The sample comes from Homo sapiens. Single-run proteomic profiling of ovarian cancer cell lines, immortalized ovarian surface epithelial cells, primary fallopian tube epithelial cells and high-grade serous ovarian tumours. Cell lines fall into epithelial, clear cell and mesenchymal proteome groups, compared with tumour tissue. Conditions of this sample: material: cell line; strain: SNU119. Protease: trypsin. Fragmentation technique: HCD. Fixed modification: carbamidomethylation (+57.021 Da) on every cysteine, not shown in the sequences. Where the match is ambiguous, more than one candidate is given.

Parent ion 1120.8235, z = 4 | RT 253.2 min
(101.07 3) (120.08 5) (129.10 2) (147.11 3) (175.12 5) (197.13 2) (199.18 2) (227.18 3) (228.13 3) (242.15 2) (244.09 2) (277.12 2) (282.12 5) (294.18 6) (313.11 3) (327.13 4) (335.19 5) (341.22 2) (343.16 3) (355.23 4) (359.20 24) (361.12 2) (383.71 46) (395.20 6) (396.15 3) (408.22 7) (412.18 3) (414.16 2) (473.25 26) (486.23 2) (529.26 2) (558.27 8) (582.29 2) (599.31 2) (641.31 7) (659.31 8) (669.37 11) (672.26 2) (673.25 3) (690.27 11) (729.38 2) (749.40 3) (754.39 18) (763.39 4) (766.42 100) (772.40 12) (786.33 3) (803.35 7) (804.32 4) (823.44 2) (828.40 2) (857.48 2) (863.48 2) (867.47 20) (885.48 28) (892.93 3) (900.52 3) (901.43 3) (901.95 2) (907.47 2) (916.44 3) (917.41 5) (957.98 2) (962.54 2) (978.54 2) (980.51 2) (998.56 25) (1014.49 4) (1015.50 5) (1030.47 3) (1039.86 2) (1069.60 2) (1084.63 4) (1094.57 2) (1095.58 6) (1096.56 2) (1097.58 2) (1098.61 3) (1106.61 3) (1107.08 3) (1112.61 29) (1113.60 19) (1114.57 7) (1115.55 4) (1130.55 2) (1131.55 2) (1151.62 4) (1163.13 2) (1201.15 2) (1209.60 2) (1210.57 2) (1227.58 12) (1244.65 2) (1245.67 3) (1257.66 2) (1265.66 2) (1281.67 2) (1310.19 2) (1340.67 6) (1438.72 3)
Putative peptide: (+43.01)-THLYTLILNPDNSFEILVDQSVVNSGNLLNDMTPPVNPSR, probability 99%
PTMs: carbamylation on the N-terminus
Monoisotopic mass: 4479.2380 Da
Intensity explained: 73%
Source protein: Calnexin (CANX, P27824)
Residues: 235-274
Taxon: Homo sapiens
Precursor neutral mass: 4479.265 Da
Ion assignments: [(101.07, "immonium Q"), (120.08, "immonium F"), (175.12, "y1"), (197.13, "internal PV"), (199.18, "internal LI-CO"), (227.18, "internal LI"), (228.13, "internal LN"), (244.09, "internal DQ"), (277.12, "internal FE"), (282.12, "b2"), (294.18, "internal PPV"), (327.13, "internal NPD"), (335.19, "y6++"), (341.22, "internal ILN"), (343.16, "internal VDQ"), (359.20, "y3"), (361.12, "internal NDM"), (383.71, "y7++"), (395.20, "b3"), (408.22, "internal PPVN"), (414.16, "internal PDNS"), (473.25, "y4"), (558.27, "b4"), (641.31, "b5-H2O"), (659.31, "b5"), (669.37, "y6"), (690.27, "internal PDNSFE"), (749.40, "y7-NH3"), (754.39, "b6-H2O"), (763.39, "b13++"), (766.42, "y7"), (772.40, "b6"), (867.47, "y8"), (885.48, "b7"), (892.93, "b15-NH3++"), (957.98, "b16++"), (998.56, "b8"), (1095.58, "b9-NH3"), (1112.61, "b9"), (1227.58, "y11"), (1340.67, "y12"), (1438.72, "b12")]